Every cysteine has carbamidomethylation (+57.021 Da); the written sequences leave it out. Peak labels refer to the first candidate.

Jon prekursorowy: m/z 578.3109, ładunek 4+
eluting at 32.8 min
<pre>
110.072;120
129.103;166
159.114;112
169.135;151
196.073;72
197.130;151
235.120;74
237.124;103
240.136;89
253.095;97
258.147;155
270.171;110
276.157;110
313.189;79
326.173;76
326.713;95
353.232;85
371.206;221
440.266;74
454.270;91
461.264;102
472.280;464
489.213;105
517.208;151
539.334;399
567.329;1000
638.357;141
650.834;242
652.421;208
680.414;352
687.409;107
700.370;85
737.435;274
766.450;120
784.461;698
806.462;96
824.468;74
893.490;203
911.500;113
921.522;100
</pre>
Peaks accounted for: 110.072 Imm-H, 129.103 y1-18, 169.135 internal PV-28, 197.130 internal PV, 235.120 internal HP, 253.095 internal DH, 258.147 y2-18, 276.157 y2, 313.189 internal PSK, 326.173 internal PVE, 353.232 internal RPV, 371.206 b3, 454.270 y4-18, 461.264 y8^2, 472.280 y4, 517.208 internal TYDH, 539.334 a5, 567.329 b5, 638.357 internal PSKPVE, 650.834 y11^2, 652.421 a6, 680.414 b6, 687.409 y6, 700.370 y12^2, 737.435 b7, 766.450 y7-18, 784.461 y7, 806.462 b8-18, 824.468 b8, 893.490 b9-18, 911.500 b9, 921.522 y8
What it could be:
1. VDRPVIGSSVTYDHPSKPVEK, confident, 99%
Modifications: none
Chemical formula: C102H164N28O33
Calculated mass: 2309.2016 Da
Precursor error: +5.6 ppm
Cleavages seen: 12 of 20
Precursor neutral mass: 2309.214 Da
Order not shown by the fragments: V1-R3, P4-V5, T11-D13, S16-K17, P18-V19, E20-K21

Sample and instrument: The biological material was derived from Homo sapiens. Fragmentation mode: HCD.